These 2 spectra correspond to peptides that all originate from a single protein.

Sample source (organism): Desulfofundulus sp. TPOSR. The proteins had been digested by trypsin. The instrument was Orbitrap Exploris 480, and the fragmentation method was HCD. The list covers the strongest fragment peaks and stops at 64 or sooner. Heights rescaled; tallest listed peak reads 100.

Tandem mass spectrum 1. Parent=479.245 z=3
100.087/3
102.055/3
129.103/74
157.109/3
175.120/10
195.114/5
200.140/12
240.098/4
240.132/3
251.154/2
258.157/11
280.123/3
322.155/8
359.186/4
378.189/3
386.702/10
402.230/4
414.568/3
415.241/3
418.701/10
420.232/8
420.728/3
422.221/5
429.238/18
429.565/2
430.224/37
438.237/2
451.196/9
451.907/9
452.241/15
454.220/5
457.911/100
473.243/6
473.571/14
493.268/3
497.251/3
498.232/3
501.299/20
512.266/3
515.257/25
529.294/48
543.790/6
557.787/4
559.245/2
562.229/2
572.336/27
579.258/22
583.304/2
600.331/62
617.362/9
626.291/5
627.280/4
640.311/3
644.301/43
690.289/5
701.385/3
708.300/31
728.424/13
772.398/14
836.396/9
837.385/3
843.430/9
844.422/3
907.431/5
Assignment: RAMAVAKEQEM[+15.9949]R, probability 99%
Labelled peaks: 102.06 (Imm-E); 157.11 (y(1)-H2O); 175.12 (y(1)); 200.14 (AK internal); 258.16 (y(2)-CH4SO); 322.16 (y(2)); 359.19 (b(3)); 386.70 (y(6)-CH4SO++); 402.23 (a(4)); 418.70 (y(6)++); 420.23 (b(8)-H2O++); 420.73 (b(8)-NH3++); 422.22 (y(7)-CH4SO++); 429.24 (b(8)++); 430.22 (b(4)); 451.20 (y(3)); 454.22 (y(7)++); 457.91 (precursor-CH4SO+++); 473.24 (precursor-H2O+++); 473.57 (precursor-NH3+++); 493.27 (b(9)++); 501.30 (a(5)); 512.27 (b(5)-NH3); 515.26 (y(4)-CH4SO); 529.29 (b(5)); 557.79 (b(10)++); 562.23 (y(4)-NH3); 572.34 (a(6)); 579.26 (y(4)); 583.30 (b(6)-NH3); 600.33 (b(6)); 640.31 (y(11)++); 644.30 (y(5)-CH4SO); 690.29 (y(5)-H2O); 708.30 (y(5)); 728.42 (b(7)); 772.40 (y(6)-CH4SO); 836.40 (y(6)); 843.43 (y(7)-CH4SO); 907.43 (y(7))

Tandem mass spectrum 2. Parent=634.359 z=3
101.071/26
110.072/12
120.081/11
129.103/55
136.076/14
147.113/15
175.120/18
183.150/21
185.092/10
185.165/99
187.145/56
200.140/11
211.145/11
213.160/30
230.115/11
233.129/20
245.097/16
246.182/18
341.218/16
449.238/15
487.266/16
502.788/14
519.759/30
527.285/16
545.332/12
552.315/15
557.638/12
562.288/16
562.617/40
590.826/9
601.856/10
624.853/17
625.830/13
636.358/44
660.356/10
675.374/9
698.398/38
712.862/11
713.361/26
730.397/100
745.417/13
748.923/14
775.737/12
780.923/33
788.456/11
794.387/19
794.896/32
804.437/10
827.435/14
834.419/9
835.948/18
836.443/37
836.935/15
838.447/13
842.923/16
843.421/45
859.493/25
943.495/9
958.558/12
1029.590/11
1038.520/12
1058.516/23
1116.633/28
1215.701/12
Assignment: VIQTPM[+15.9949]VSAVAKDGIEVK, probability 90%
Labelled peaks: 101.07 (Imm-Q); 129.10 (y(1)-H2O); 147.11 (y(1)); 185.17 (a(2)); 213.16 (b(2)); 246.18 (y(2)); 341.22 (b(3)); 545.33 (y(5)); 660.36 (y(6)); 698.40 (y(14)-CH4SO++); 730.40 (y(14)++); 748.92 (y(15)-CH4SO++); 780.92 (y(15)++); 788.46 (y(7)); 835.95 (y(16)-H2O++); 836.44 (y(16)-NH3++); 859.49 (y(8)); 943.50 (b(9)); 958.56 (y(9)); 1029.59 (y(10)); 1116.63 (y(11)); 1215.70 (y(12))

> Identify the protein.
Flotillin-like protein FloA (floA, A0A1M6AAI3, Desulfofundulus thermosubterraneus).

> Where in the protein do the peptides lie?
VIQTPMVSAVAKDGIEVK (133-150), RAMAVAKEQEMR (256-267).

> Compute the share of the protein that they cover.
9% of the sequence (30 out of 338 residues).